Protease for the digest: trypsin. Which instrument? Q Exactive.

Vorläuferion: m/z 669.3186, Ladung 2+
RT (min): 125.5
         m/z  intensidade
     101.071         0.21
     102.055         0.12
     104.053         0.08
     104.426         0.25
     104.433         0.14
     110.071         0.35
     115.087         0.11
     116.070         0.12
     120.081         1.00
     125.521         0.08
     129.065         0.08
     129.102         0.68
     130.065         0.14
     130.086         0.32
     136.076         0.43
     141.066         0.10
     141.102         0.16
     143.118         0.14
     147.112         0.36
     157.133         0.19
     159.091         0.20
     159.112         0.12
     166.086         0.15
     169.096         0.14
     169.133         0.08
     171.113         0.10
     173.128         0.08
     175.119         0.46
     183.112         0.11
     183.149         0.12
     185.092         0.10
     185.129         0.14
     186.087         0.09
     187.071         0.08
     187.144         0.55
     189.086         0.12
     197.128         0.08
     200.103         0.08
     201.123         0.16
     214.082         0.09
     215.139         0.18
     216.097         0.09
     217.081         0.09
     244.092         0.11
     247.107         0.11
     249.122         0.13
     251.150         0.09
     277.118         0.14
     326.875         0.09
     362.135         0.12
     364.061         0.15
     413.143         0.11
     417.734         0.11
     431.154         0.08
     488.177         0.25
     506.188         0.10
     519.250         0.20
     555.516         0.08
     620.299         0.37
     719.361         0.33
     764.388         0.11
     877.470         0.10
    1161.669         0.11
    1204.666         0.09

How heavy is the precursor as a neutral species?
1336.623 Da, from (m/z − 1.00728) × 2.

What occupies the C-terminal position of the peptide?
R, arginine.

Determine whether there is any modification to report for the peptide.
Yes, it carries cyclisation to pyroglutamate on the N-terminus.

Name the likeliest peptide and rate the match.
[Gln->pyro-Glu]-QYSSGLVTSQER
Estimated probability: 0.99

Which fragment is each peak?
y1 +R (175.119); y4 +SQE (519.250); y5 +T (620.299); y6 +V (719.361); b3 +[Gln->pyro-Glu]-QYS (362.135); b5 +SG (506.188); b4-H2O (431.154); b5-H2O (488.177); a2 (247.107); immonium Q (101.071); immonium E (102.055); immonium Y (136.076)

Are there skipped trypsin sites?
Zero.

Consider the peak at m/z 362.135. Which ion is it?
m/z 362.135 corresponds to b3, i.e. the first 3 residues (QYS), charge 1+.